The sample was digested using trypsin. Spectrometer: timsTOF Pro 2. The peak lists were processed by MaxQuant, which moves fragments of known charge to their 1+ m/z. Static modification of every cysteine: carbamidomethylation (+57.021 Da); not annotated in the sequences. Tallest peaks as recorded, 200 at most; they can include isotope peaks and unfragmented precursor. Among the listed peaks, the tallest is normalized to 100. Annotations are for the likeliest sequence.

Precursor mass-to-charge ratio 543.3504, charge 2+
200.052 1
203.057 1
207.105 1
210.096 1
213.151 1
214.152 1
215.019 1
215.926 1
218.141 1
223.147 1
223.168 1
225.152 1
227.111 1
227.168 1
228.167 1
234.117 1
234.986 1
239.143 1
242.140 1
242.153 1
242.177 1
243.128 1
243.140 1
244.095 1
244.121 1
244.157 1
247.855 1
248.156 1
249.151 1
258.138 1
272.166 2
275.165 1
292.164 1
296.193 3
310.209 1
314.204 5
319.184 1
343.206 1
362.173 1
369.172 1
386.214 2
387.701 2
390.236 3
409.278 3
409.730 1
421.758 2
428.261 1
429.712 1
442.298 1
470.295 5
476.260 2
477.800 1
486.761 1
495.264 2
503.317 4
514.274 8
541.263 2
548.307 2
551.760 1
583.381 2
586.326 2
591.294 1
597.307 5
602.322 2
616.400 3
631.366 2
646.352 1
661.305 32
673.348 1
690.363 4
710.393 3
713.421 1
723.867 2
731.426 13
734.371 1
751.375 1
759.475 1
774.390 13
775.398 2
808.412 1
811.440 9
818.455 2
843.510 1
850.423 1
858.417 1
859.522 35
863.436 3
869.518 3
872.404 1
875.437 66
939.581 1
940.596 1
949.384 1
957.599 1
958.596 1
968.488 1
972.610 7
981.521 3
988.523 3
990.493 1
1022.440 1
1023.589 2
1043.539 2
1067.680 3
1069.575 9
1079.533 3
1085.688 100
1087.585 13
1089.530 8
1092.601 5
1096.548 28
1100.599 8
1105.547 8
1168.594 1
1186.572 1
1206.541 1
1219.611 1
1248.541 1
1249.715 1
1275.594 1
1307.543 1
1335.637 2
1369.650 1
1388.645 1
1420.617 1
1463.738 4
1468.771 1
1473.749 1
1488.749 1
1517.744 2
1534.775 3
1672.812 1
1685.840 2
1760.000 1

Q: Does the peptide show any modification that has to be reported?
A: No, there is none to report.

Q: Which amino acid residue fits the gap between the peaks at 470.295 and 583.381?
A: The distance between the peaks is 113.086, which fits the residue mass of leucine or isoleucine (L/I), 113.084.

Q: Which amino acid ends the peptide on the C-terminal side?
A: K, lysine.

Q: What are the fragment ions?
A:
390.236,y3
421.758,y7-NH3++
442.298,a4
470.295,b4
477.800,y8-H2O++
503.317,y4
583.381,b5
616.400,y5
713.421,y6-H2O
731.426,y6
859.522,y7
939.581,b8
972.610,y8
1085.688,parent

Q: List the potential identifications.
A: IIKDILKDK
Certainty: 0.99

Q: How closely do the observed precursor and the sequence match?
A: theoretical_mz=543.3501; error=+0.6 ppm.

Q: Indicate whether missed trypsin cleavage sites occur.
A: 2 found, after K3 and K7.

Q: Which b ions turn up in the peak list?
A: b4, b5 and b8.